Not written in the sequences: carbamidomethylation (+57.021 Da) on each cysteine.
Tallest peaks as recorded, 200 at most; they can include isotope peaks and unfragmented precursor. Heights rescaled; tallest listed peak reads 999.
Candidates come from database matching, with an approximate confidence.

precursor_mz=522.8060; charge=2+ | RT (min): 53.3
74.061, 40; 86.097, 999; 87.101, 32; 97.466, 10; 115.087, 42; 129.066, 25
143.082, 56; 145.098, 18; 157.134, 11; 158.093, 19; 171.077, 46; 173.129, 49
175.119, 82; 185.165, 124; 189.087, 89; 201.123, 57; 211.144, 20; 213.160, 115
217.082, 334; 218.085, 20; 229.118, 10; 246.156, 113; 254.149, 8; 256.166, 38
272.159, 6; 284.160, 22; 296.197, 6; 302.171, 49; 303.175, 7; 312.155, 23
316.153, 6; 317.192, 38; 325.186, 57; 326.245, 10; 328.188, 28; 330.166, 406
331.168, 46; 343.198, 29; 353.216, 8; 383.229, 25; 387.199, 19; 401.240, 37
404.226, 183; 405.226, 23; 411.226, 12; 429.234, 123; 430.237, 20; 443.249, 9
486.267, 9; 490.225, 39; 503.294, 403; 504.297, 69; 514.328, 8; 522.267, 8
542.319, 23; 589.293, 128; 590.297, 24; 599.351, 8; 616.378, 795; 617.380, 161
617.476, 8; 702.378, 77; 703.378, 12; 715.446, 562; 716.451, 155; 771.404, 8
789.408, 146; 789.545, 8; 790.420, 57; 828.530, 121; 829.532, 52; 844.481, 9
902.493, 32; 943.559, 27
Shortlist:
- TDIVIVSAAR - 99%
Mass error: -0.1 ppm | Share of listed intensity explained: 85% | Neutral mass: 1043.597 Da
Assignments: 175.119 -> y1; 246.156 -> y2; 317.192 -> y3; 404.226 -> y4; 503.294 -> y5; 616.378 -> y6; 715.446 -> y7; 828.530 -> y8; 943.559 -> y9; 217.082 -> b2; 330.166 -> b3; 429.234 -> b4; 542.319 -> b5; 158.093 -> y1-NH3; 387.199 -> y4-NH3; 486.267 -> y5-NH3; 599.351 -> y6-NH3; 312.155 -> b3-H2O; 411.226 -> b4-H2O; 74.061 -> a1; 189.087 -> a2; 302.171 -> a3; 401.240 -> a4; 514.328 -> a5; 115.087 -> AA-CO internal; 143.082 -> AA internal; 185.165 -> IV-CO internal; 201.123 -> DI-CO internal; 213.160 -> IV internal; 229.118 -> DI internal; 326.245 -> IVI internal; 328.188 -> DIV internal; 86.097 -> imm(L/I); 87.101 -> imm(L/I) isotope; 218.085 -> b2 isotope; 303.175 -> a3 isotope; 331.168 -> b3 isotope; 405.226 -> y4 isotope; 430.237 -> b4 isotope; 504.297 -> y5 isotope; 617.380 -> y6 isotope; 716.451 -> y7 isotope; 829.532 -> y8 isotope

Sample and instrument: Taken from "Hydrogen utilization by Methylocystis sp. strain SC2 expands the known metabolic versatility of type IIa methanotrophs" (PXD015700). The sample analysed here came from Methylocystis hydrogenophila. Sample conditions: strain: SC2; material: cells. The enzyme used for digestion was trypsin. Acquisition instrument: Q Exactive.